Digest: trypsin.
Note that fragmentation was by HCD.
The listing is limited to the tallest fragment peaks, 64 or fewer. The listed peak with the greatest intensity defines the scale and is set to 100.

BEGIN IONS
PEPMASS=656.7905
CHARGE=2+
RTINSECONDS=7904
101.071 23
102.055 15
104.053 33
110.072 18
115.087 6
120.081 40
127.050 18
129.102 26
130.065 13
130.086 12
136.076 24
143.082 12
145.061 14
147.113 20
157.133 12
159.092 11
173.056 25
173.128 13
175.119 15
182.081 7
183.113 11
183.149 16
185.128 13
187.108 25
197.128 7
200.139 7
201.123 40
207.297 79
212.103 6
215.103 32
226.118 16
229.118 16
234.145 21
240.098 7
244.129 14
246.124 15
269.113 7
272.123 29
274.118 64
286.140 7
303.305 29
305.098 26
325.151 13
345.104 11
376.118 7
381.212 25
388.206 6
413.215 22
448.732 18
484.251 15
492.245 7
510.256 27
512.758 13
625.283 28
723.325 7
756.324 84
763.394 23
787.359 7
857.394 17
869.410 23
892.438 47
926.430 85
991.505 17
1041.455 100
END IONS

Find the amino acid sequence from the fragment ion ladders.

Precursor m/z 656.7905, charge 2+, neutral mass 1311.566 Da.

y series, C-terminal residue first, counted from water plus a proton (19.018):
y1 147.113: +128.095 = K
y2 234.145: +87.032 = S
y3 381.212: +147.067 = F
y4 510.256: +129.044 = E
y5 625.283: +115.027 = D
y6 756.324: +131.041 = M
y7 869.410: +113.086 = L/I
y8 926.430: +57.020 = G
y9 1041.455: +115.025 = D
From the final y ion to the full peptide (MH+): 271.12 = a gap that fits D + R (order open)

For the b series, read from the N-terminus and start from a proton (1.007):
b2 173.056: +172.049 = a gap that fits D + G (order open)
b3 272.123: +99.067 = V

Combined: <gap 172.049>VDGLMDEFSK. These steps give only the mass of each gap. Each L may be isoleucine.

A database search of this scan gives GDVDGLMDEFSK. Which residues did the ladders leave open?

172.049 Da is GD, whose residues add up to 172.048.
The peptide's calculated mass is 1311.565 Da.

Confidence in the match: almost certain
Annotation: Imm-E at 102.055, Imm-M at 104.053, Imm-F at 120.081, y1-H2O at 129.102, y1-NH3 at 130.086, a2 at 145.061, y1 at 147.113, b2 at 173.056, DV-CO internal at 187.108, DV internal at 215.103, y2 at 234.145, a3 at 244.129, b3 at 272.123, DGL internal at 286.140, MDE internal at 376.118, y3 at 381.212, y4-H2O at 492.245, y4 at 510.256, y5 at 625.283, y6 at 756.324, y7 at 869.410, y8 at 926.430, y9 at 1041.455